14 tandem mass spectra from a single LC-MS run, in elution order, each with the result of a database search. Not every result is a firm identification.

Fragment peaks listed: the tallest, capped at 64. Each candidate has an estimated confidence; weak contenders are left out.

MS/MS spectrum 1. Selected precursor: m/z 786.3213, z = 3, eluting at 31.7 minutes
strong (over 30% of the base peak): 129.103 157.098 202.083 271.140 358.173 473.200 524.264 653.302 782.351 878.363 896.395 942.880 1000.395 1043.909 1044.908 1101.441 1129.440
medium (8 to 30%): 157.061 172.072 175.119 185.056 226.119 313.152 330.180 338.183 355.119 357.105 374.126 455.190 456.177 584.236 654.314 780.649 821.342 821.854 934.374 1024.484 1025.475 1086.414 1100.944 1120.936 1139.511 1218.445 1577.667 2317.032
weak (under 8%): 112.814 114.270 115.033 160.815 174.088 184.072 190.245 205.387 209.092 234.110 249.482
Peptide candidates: {"VGNSDEDEEQDDKNEEWYR": "confident, 99%"}
Ion assignments: 175.119 y1, 338.183 y2, 524.264 y3, 653.302 y4, 782.351 y5, 896.395 y6, 1024.484 y7, 1139.511 y8, 878.363 y13^2+, 942.880 y14^2+, 1000.395 y15^2+, 1043.909 y16^2+, 1100.944 y17^2+, 1129.440 y18^2+, 157.098 b2, 271.140 b3, 358.173 b4, 473.200 b5, 1218.445 b11, 934.374 y14-17^2+, 1120.936 y18-17^2+, 455.190 b5-18, 456.177 b5-17, 584.236 b6-18, 129.103 a2, 330.180 a4, 780.649 parent-17^3+, 172.072 int. GN, 174.088 int. NS-28, 184.072 int. NS-18, 202.083 int. NS, 1101.441 y17^2+ isotope

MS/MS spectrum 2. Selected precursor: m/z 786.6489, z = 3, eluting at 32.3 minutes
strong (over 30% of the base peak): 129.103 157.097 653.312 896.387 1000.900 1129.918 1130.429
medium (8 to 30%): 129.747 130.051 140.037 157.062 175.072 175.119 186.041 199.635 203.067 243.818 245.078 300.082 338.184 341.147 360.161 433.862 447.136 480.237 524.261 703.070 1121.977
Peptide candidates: {"VGNSDEDEEQ(deam)DDKNEEWYR": "tentative, 45%", "VGN(deam)SDEDEEQDDKNEEWYR": "tentative, 40%"}
Ion assignments (top candidate): 175.119 y1, 338.184 y2, 524.261 y3, 653.312 y4, 896.387 y6, 1000.900 y15^2+, 1129.918 y18^2+, 157.097 b2, 341.147 b4-17, 129.103 a2, 175.072 int. SD-28, 203.067 int. SD, 245.078 int. DE, 447.136 int. SDED, 1130.429 y18^2+ isotope

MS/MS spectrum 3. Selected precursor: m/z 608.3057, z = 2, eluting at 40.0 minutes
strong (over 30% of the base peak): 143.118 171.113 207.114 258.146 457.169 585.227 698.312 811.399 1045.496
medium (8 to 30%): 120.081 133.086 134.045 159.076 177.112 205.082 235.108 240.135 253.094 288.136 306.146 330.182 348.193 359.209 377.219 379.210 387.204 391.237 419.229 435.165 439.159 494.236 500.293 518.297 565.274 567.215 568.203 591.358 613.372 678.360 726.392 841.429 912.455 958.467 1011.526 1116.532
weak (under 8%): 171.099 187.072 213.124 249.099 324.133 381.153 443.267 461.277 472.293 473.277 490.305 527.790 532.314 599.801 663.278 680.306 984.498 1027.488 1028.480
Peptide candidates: {"VASFLLQHDAD": "confident, 99%"}
Ion assignments: 134.045 y1, 205.082 y2, 457.169 y4, 585.227 y5, 698.312 y6, 811.399 y7, 958.467 y8, 1045.496 y9, 1116.532 y10, 171.113 b2, 258.146 b3, 518.297 b5, 1011.526 b9, 187.072 y2-18, 439.159 y4-18, 567.215 y5-18, 568.203 y5-17, 680.306 y6-18, 1027.488 y9-18, 240.135 b3-18, 387.204 b4-18, 613.372 b6-18, 143.118 a2, 490.305 a5, 159.076 int. AS, 207.114 int. SF-28, 235.108 int. SF, 253.094 int. HD, 288.136 int. ASF-18, 306.146 int. ASF, 324.133 int. HDA, 330.182 int. SFL-18, 348.193 int. SFL, 379.210 int. LQH, 381.153 int. QHD, 419.229 int. ASFL, 461.277 int. SFLL, 494.236 int. LQHD, 120.081 immonium F

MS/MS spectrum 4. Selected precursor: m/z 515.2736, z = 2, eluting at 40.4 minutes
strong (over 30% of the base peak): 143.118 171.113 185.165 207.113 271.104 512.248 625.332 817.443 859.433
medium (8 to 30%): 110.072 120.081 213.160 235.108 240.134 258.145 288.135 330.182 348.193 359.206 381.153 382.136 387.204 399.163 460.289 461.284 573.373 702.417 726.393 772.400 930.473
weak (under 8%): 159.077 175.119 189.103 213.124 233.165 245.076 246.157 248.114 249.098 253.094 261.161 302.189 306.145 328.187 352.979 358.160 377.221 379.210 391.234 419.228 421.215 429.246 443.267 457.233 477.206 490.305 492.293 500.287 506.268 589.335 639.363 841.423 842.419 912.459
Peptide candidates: {"VASFLLQHD": "confident, 99%"}
Ion assignments: 271.104 y2, 399.163 y3, 512.248 y4, 625.332 y5, 772.400 y6, 859.433 y7, 930.473 y8, 171.113 b2, 258.145 b3, 253.094 y2-18, 381.153 y3-18, 382.136 y3-17, 248.114 y4-17^2+, 841.423 y7-18, 421.215 y7-18^2+, 912.459 y8-18, 240.134 b3-18, 387.204 b4-18, 500.287 b5-18, 143.118 a2, 506.268 parent-18^2+, 159.077 int. AS, 207.113 int. SF-28, 233.165 int. FL-28, 235.108 int. SF, 261.161 int. FL, 288.135 int. ASF-18, 306.145 int. ASF, 330.182 int. SFL-18, 348.193 int. SFL, 379.210 int. LQH, 419.228 int. ASFL, 492.293 int. LLQH, 110.072 immonium H, 120.081 immonium F

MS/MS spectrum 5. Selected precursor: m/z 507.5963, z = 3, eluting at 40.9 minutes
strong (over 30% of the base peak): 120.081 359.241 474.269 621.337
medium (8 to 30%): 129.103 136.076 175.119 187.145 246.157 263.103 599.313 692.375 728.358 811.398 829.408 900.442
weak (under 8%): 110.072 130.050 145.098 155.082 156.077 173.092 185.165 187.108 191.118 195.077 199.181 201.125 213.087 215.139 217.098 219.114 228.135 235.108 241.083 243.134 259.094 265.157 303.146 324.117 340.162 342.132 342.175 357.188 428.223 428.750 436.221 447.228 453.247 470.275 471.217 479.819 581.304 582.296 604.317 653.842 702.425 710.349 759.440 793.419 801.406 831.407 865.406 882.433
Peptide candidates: {"KNNLEETAFDIAR": "confident, 99%"}
Ion assignments: 175.119 y1, 246.157 y2, 359.241 y3, 474.269 y4, 621.337 y5, 692.375 y6, 793.419 y7, 357.188 b3, 470.275 b4, 599.313 b5, 728.358 b6, 829.408 b7, 900.442 b8, 340.162 b3-17, 453.247 b4-17, 581.304 b5-18, 710.349 b6-18, 811.398 b7-18, 882.433 b8-18, 801.406 a7, 145.098 int. TA-28, 155.082 int. TA-18, 173.092 int. TA, 191.118 int. AF-28, 215.139 int. LE-28, 219.114 int. AF, 228.135 int. NL, 235.108 int. FD-28, 241.083 int. EE-18, 243.134 int. LE, 259.094 int. EE, 263.103 int. FD, 342.175 int. NNL, 447.228 int. AFDI, 120.081 immonium F

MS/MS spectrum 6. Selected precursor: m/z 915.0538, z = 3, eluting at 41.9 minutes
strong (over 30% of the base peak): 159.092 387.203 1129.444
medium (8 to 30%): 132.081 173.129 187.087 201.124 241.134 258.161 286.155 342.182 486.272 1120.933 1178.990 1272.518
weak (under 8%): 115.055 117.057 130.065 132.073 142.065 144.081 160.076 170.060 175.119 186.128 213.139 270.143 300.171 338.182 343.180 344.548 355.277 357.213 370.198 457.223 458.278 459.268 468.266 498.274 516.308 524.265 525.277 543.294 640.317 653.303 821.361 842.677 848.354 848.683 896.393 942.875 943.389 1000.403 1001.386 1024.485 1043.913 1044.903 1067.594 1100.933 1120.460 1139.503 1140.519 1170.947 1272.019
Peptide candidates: {"SLWVGNSDEDEEQDDKNEEWYR": "confident, 99%"}
Ion assignments: 175.119 y1, 338.182 y2, 524.265 y3, 653.303 y4, 896.393 y6, 1024.485 y7, 1139.503 y8, 942.875 y14^2+, 1000.403 y15^2+, 1043.913 y16^2+, 1100.933 y17^2+, 1129.444 y18^2+, 1178.990 y19^2+, 1272.019 y20^2+, 201.124 b2, 387.203 b3, 486.272 b4, 543.294 b5, 1120.933 y18-17^2+, 468.266 b4-18, 525.277 b5-18, 640.317 b6-17, 173.129 a2, 458.278 a4, 258.161 int. WV-28, 286.155 int. WV, 300.171 int. LW, 457.223 int. WVGN, 159.092 immonium W, 1272.518 y20^2+ isotope

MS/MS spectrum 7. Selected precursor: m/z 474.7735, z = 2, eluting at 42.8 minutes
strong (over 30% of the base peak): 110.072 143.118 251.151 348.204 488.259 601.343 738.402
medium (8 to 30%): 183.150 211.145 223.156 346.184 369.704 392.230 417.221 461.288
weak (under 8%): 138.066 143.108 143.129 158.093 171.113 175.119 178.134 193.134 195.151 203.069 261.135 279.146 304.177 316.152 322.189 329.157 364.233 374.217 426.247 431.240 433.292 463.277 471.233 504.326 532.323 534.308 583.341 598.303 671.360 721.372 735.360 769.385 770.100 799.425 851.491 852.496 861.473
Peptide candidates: {"PLHLAAGNR": "confident, 99%"}
Ion assignments: 175.119 y1, 346.184 y3, 417.221 y4, 488.259 y5, 601.343 y6, 738.402 y7, 369.704 y7^2+, 851.491 y8, 426.247 y8^2+, 211.145 b2, 348.204 b3, 461.288 b4, 532.323 b5, 158.093 y1-17, 329.157 y3-17, 471.233 y5-17, 721.372 y7-17, 193.134 b2-18, 183.150 a2, 433.292 a4, 223.156 int. LH-28, 251.151 int. LH, 322.189 int. HLA, 364.233 int. LHL, 110.072 immonium H

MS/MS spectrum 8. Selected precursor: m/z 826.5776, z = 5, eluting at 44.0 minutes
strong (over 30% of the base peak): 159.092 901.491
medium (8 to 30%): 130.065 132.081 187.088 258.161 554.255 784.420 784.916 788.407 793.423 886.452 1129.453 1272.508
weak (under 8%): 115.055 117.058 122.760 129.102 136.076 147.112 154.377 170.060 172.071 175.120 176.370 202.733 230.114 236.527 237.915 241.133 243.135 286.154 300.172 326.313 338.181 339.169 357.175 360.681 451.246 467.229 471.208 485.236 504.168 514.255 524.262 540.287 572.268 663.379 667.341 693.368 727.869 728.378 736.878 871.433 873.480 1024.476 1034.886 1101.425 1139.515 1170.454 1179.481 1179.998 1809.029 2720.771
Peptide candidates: {"LETHGHLIPTGTQSLWVGNSDEDEEQDDKNEEWYR picked at isotope +1": "tentative, 45%", "LETHGHLIPTGTQSLWVGN(deam)SDEDEEQDDKNEEWYR": "doubtful, 25%", "LETHGHLIPTGTQSLWVGNSDEDEEQ(deam)DDKNEEWYR": "doubtful, 15%"}
Ion assignments (top candidate): 175.120 y1, 338.181 y2, 524.262 y3, 1024.476 y7, 1139.515 y8, 1129.453 y18^2+, 243.135 b2, 788.407 b7, 901.491 b8, 451.246 b8^2+, 693.368 b13^2+, 736.878 b14^2+, 793.423 b15^2+, 886.452 b16^2+, 1034.886 y16-18^2+, 1170.454 y19-17^2+, 727.869 b14-18^2+, 728.378 b14-17^2+, 784.420 b15-18^2+, 784.916 b15-17^2+, 172.071 int. GN, 230.114 int. TQ, 258.161 int. WV-28, 286.154 int. WV, 300.172 int. LW, 485.236 int. PTGTQ, 572.268 int. PTGTQS, 136.076 immonium Y, 159.092 immonium W

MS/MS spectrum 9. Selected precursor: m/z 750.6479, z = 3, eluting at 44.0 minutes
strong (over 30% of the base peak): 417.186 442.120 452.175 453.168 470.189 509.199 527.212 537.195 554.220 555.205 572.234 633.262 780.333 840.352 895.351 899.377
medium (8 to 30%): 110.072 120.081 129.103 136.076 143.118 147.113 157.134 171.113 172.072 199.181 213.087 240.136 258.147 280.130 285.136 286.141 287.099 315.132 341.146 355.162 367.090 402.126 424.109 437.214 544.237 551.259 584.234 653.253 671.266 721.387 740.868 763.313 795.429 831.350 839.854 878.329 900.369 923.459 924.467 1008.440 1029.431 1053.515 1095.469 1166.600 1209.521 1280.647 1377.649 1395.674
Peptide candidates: {"GNDDGIPDQENSLDFSEHFN": "confident, 99%"}
Ion assignments: 280.130 y2, 417.186 y3, 633.262 y5, 780.333 y6, 895.351 y7, 1008.440 y8, 1095.469 y9, 1209.521 y10, 839.854 y14^2+, 172.072 b2, 287.099 b3, 402.126 b4, 572.234 b6, 763.313 y6-17, 878.329 y7-17, 831.350 y14-17^2+, 442.120 b5-17, 554.220 b6-18, 555.205 b6-17, 544.237 a6, 143.118 int. GI-28, 171.113 int. GI, 213.087 int. PD, 285.136 int. HF, 286.141 int. DGI, 341.146 int. PDQ, 470.189 int. PDQE, 584.234 int. PDQEN, 671.266 int. PDQENS, 110.072 immonium H, 120.081 immonium F, 840.352 y14^2+ isotope

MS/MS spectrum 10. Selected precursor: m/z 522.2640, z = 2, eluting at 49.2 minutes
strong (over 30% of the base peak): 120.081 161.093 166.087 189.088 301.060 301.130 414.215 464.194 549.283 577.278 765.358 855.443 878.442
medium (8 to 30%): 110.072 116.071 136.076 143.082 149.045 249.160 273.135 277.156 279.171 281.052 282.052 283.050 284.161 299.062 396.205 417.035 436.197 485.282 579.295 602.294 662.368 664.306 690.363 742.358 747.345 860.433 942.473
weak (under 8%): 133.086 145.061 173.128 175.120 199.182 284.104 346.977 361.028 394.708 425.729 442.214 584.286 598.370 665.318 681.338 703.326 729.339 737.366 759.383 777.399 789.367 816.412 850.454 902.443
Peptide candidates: {"TSIYHYLF": "confident, 99%"}
Ion assignments: 166.087 y1, 279.171 y2, 579.295 y4, 742.358 y5, 855.443 y6, 942.473 y7, 189.088 b2, 602.294 b5, 765.358 b6, 878.442 b7, 284.161 b3-18, 584.286 b5-18, 747.345 b6-18, 860.433 b7-18, 161.093 a2, 737.366 a6, 850.454 a7, 249.160 int. IY-28, 273.135 int. YH-28, 277.156 int. IY, 301.130 int. YH, 414.215 int. IYH, 464.194 int. YHY, 577.278 int. IYHY, 110.072 immonium H, 120.081 immonium F, 136.076 immonium Y

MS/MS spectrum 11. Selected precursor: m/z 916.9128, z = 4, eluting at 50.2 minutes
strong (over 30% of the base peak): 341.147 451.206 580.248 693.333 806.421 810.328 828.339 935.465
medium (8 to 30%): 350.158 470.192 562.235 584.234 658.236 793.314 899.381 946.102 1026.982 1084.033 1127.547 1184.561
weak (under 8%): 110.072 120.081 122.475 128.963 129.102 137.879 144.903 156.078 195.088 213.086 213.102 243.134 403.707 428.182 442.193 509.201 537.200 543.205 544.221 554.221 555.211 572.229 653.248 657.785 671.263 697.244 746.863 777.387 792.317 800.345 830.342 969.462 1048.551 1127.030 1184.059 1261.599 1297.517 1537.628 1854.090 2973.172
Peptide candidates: {"EKGNDDGIPDQENSLDFSEHFNQLELLETHGH": "fairly confident, 90%"}
Ion assignments: 156.078 y1, 213.102 y2, 350.158 y3, 451.206 y4, 580.248 y5, 693.333 y6, 806.421 y7, 403.707 y7^2+, 935.465 y8, 1048.551 y9, 969.462 y16^2+, 1026.982 y17^2+, 1127.030 y19^2+, 1184.059 y20^2+, 946.102 y24^3+, 830.342 b22^3+, 195.088 y2-18, 562.235 y5-18, 341.147 int. PDQ, 470.192 int. PDQE, 584.234 int. PDQEN, 671.263 int. PDQENS, 110.072 immonium H, 120.081 immonium F

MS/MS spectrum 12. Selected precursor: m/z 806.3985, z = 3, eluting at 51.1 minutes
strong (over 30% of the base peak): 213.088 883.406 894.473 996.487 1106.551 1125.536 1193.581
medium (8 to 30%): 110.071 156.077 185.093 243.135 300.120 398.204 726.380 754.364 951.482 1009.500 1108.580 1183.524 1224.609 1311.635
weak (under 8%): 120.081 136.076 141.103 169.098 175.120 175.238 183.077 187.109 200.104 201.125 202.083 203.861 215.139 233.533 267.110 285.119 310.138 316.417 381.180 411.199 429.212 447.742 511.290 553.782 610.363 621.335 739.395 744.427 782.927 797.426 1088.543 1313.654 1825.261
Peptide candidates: {"DPPTETLELEVSPDPASQILEH": "confident, 98%"}
Ion assignments: 156.077 y1, 285.119 y2, 398.204 y3, 511.290 y4, 726.380 y6, 797.426 y7, 894.473 y8, 447.742 y8^2+, 1009.500 y9, 1106.551 y10, 553.782 y10^2+, 1193.581 y11, 213.088 b2, 310.138 b3, 754.364 b7, 883.406 b8, 996.487 b9, 1125.536 b10, 1224.609 b11, 1311.635 b12, 267.110 y2-18, 621.335 y5-18, 1088.543 y10-18, 185.093 a2, 141.103 int. PA-28, 169.098 int. PA, 187.109 int. VS, 215.139 int. TL, 243.135 int. LE, 300.120 int. SPD, 381.180 int. PDPA, 110.071 immonium H

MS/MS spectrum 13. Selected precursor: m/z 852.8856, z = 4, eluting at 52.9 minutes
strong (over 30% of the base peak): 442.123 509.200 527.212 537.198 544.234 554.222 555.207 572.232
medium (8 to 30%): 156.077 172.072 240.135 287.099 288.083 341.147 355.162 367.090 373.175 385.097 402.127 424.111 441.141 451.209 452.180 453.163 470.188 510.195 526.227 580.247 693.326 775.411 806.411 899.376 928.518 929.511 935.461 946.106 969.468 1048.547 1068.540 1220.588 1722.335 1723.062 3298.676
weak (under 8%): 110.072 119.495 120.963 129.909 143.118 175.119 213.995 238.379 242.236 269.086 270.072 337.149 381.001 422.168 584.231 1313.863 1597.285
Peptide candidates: {"GNDDGIPDQENSLDFSEHFNQLELLETHGH picked at isotope +1": "fairly confident, 90%"}
Ion assignments: 156.077 y1, 451.209 y4, 580.247 y5, 693.326 y6, 806.411 y7, 935.461 y8, 1048.547 y9, 969.468 y16^2+, 946.106 y24^3+, 172.072 b2, 287.099 b3, 402.127 b4, 572.232 b6, 269.086 b3-18, 270.072 b3-17, 385.097 b4-17, 441.141 b5-18, 442.123 b5-17, 554.222 b6-18, 555.207 b6-17, 544.234 a6, 288.083 int. DDG, 341.147 int. PDQ, 470.188 int. PDQE, 584.231 int. PDQEN, 110.072 immonium H

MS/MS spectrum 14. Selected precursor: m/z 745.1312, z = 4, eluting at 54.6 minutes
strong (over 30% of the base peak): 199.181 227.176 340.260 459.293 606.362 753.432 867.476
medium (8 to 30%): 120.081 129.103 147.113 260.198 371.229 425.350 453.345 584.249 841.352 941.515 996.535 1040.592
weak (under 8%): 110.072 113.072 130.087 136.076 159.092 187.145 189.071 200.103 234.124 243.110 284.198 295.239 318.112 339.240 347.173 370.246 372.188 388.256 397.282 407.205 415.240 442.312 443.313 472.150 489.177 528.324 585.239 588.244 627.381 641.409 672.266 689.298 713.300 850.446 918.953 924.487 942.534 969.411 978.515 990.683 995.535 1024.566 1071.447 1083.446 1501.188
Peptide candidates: {"LLLIGMEGNVTPAHYDEQQNFFAQIK picked at isotope +1": "fairly confident, 90%"}
Ion assignments: 147.113 y1, 260.198 y2, 388.256 y3, 459.293 y4, 606.362 y5, 753.432 y6, 867.476 y7, 995.535 y8, 227.176 b2, 340.260 b3, 453.345 b4, 641.409 b6, 941.515 b9, 1040.592 b10, 129.103 y1-18, 130.087 y1-17, 370.246 y3-18, 371.229 y3-17, 850.446 y7-17, 978.515 y8-17, 924.487 b9-17, 918.953 b17-17^2+, 199.181 a2, 425.350 a4, 189.071 int. GM, 200.103 int. AQ, 243.110 int. QN, 284.198 int. LIG, 318.112 int. GME, 347.173 int. FAQ, 372.188 int. GNVT, 397.282 int. LLIG, 407.205 int. TPAH, 415.240 int. LIGM, 584.249 int. PAHYD, 110.072 immonium H, 120.081 immonium F, 136.076 immonium Y, 996.535 y8 isotope

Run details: Material from Homo sapiens was analysed. Frag. method: HCD.